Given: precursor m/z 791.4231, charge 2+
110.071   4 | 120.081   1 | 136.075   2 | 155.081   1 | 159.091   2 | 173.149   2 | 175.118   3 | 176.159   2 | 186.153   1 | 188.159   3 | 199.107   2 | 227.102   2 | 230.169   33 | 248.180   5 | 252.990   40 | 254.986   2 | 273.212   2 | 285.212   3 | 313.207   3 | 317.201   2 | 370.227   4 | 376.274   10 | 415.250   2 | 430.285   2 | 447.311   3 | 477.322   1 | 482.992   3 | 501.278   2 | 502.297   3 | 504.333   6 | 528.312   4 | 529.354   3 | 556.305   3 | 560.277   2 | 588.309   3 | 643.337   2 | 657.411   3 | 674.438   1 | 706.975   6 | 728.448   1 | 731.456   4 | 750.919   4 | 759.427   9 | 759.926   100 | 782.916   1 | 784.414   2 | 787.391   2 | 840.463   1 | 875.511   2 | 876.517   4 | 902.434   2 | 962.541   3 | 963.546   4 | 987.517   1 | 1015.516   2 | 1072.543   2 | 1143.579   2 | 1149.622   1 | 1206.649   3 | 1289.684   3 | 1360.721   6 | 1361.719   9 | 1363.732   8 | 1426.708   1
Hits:
  [TMT6plex]-M[Oxidation]GWSGSGGLGAK[TMT6plex]: 0.90
Modified residues: a TMT 6/10/11-plex tag on the N-terminus, oxidation on M1 and a TMT 6/10/11-plex tag on K12
Formula: C63[13C]8H114N16[15N]2O20S
Precursor mass error: -4.4 ppm
Protein match: Calcium homeostasis endoplasmic reticulum protein (Cherp, Q8CGZ0)
Taxon: Mus musculus
Measured neutral mass: 1580.832 Da
Ion assignments:
110.071   4 [?] | 120.081   1 [?] | 136.075   2 [?] | 155.081   1 [?] | 159.091   2 [imm. W] | 173.149   2 [?] | 175.118   3 [?] | 176.159   2 [?] | 186.153   1 [?] | 188.159   3 [?] | 199.107   2 [?] | 227.102   2 [?] | 230.169   33 [cleaved tag] | 248.180   5 [?] | 252.990   40 [?] | 254.986   2 [?] | 273.212   2 [?] | 285.212   3 [?] | 313.207   3 [?] | 317.201   2 [?] | 370.227   4 [b(2)-CH4SO] | 376.274   10 [y(1)] | 415.250   2 [?] | 430.285   2 [y(2)-NH3] | 447.311   3 [y(2)] | 477.322   1 [?] | 482.992   3 [?] | 501.278   2 [?] | 502.297   3 [?] | 504.333   6 [y(3)] | 528.312   4 [?] | 529.354   3 [?] | 556.305   3 [b(3)-CH4SO] | 560.277   2 [?] | 588.309   3 [?] | 643.337   2 [b(4)-CH4SO] | 657.411   3 [y(5)-NH3] | 674.438   1 [y(5)] | 706.975   6 [?] | 728.448   1 [?] | 731.456   4 [y(6)] | 750.919   4 [?] | 759.427   9 [p-CH4SO^2] | 759.926   100 [?] | 782.916   1 [p-NH3^2] | 784.414   2 [?] | 787.391   2 [b(6)-CH4SO] | 840.463   1 [?] | 875.511   2 [y(8)] | 876.517   4 [?] | 902.434   2 [?] | 962.541   3 [y(9)] | 963.546   4 [y(9) isotope] | 987.517   1 [?] | 1015.516   2 [?] | 1072.543   2 [?] | 1143.579   2 [?] | 1149.622   1 [?] | 1206.649   3 [?] | 1289.684   3 [?] | 1360.721   6 [?] | 1361.719   9 [?] | 1363.732   8 [?] | 1426.708   1 [?]

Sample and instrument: The sample is from Mus musculus. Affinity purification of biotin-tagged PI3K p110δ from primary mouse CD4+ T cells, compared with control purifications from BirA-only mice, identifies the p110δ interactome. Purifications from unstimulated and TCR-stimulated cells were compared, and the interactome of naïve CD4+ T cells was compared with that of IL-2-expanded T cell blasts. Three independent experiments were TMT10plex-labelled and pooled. Sample conditions: material: CD4+ T cell blasts; extract: streptavidin affinity purification; mixed: p110δ-AviTag vs control pull-down, unstimulated vs TCR-stimulated. Protease: trypsin. Fragmentation: HCD; instrument: Q Exactive Plus.